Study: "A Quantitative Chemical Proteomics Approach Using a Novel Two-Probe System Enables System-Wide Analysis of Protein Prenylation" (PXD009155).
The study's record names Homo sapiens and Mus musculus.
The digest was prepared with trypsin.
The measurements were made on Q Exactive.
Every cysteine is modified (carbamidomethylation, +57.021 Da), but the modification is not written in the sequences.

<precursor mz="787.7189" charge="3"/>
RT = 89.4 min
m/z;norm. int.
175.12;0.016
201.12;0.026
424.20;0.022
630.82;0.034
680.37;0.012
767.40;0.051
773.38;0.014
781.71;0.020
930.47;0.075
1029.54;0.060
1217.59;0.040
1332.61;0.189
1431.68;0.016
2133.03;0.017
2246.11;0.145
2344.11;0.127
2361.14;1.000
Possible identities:
1) DILNQIT[Phospho]KPNDVYSFSLASR (80%)
Observed mass: 2360.135 Da
Ions assigned:
| m/z | ion |
|---|---|
| 175.12 | y1 +R |
| 680.37 | y6 |
| 767.40 | y7 +S |
| 930.47 | y8 +Y |
| 1029.54 | y9 +V |
| 2133.03 | y18 |
| 2246.11 | y19 +I |
| 1217.59 | b10 |
| 1332.61 | b11 +D |
| 1431.68 | b12 +V |
| 201.12 | a2 |
| 781.71 | parent-H2O+++ |
| 2361.14 | parent |